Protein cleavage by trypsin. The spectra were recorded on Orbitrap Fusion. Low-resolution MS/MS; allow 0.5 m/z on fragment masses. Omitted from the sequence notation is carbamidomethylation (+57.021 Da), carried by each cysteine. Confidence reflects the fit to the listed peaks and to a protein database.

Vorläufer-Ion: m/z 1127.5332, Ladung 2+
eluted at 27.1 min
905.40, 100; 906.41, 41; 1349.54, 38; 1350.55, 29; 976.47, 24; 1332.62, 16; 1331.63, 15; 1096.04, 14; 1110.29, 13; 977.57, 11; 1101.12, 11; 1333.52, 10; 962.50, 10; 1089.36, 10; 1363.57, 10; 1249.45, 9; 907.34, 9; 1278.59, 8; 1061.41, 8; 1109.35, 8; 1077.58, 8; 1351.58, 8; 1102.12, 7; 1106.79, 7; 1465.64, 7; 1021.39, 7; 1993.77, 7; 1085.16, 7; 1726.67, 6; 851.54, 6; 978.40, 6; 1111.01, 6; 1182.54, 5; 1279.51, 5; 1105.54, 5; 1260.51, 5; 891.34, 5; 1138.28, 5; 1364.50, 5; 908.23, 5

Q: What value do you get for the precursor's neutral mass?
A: Using (m/z − 1.00728) × 2, the mass is 2253.052 Da.

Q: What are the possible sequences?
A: VISAASCTTNCLAPM[+15.9949]ADTLNK, probability 99%

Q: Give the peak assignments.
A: 891.34 [b9], 905.40 [y8], 906.41 [y8 isotope], 976.47 [y9], 977.57 [y9 isotope], 1021.39 [y19²⁺], 1089.36 [y10], 1249.45 [y11], 1260.51 [b12-H2O], 1278.59 [b12], 1279.51 [b12 isotope], 1331.63 [b13-H2O], 1332.62 [b13-NH3], 1333.52 [b13-NH3 isotope], 1349.54 [b13], 1350.55 [b13 isotope], 1363.57 [y12], 1364.50 [y12 isotope], 1993.77 [b19]

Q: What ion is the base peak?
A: What appears at m/z 905.40 is y8, namely the last 8 residues (PMADTLNK), charge 1+.

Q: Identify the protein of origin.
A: Glyceraldehyde-3-phosphate dehydrogenase (gap, A0AAC9QQJ1), residues 147 to 167.